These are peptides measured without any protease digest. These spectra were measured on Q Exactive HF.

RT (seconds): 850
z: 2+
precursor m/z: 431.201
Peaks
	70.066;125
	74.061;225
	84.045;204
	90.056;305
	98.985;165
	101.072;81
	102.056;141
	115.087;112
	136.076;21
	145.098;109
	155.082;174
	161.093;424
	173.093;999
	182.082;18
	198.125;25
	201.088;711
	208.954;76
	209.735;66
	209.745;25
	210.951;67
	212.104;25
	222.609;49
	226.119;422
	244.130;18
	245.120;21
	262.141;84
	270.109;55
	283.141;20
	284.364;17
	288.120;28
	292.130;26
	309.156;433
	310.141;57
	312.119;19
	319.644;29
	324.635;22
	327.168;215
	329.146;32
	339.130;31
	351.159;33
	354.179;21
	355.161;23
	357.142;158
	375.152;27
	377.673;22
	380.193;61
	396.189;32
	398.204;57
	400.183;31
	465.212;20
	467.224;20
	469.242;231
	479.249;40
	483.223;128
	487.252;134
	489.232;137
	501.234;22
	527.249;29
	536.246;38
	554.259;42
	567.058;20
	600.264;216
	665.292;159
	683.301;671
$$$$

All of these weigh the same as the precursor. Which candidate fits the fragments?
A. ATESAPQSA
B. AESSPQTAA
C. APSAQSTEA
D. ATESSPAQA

Option B. The counts of b and y ions that match are 2 for A, 8 for B, 2 for C and 2 for D.

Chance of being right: 99%
Interpreted peaks:
90.056	y1 +A
161.093	y2 +A
262.141	y3 +T
487.252	y5 +PQ
201.088	b2 +AE
288.120	b3 +S
375.152	b4 +S
600.264	b6 +PQ
244.130	y3-H2O
469.242	y5-H2O
270.109	b3-H2O
357.142	b4-H2O
683.301	b7-H2O
173.093	a2
198.125	internal PQ-CO
226.119	internal PQ
309.156	internal PQT-H2O
327.168	internal PQT
398.204	internal PQTA
400.183	internal SSPQ
70.066	P immonium
74.061	T immonium
84.045	E-H2O immonium
101.072	Q immonium
102.056	E immonium